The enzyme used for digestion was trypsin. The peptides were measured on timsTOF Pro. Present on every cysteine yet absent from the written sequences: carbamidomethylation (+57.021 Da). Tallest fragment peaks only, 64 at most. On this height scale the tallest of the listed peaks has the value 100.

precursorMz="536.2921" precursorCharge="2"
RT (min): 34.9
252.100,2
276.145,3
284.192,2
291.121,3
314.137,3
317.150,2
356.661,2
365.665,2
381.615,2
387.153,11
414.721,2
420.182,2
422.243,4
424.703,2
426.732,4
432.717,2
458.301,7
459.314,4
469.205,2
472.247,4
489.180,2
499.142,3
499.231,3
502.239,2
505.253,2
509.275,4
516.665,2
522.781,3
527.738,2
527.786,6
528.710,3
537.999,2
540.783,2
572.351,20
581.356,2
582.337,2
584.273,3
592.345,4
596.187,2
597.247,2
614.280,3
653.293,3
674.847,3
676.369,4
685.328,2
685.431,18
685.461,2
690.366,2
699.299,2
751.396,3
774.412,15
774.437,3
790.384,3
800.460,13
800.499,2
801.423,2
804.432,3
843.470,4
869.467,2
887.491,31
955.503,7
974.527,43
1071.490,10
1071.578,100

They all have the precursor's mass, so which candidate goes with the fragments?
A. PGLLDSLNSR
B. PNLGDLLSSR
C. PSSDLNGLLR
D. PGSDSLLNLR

Candidate C, PSSDLNGLLR. Matched b and y ions stand at 2 for A, 2 for B, 8 for C and 1 for D.

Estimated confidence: very strong
Peak annotations: 458.301: y4, 572.351: y5 +N, 685.431: y6 +L, 800.460: y7 +D, 887.491: y8 +S, 974.527: y9 +S, 387.153: b4, 614.280: b6 +LN, 869.467: y8-H2O, 597.247: b6-NH3, 653.293: b7-H2O, 527.786: precursor-NH3++, 1071.578: precursor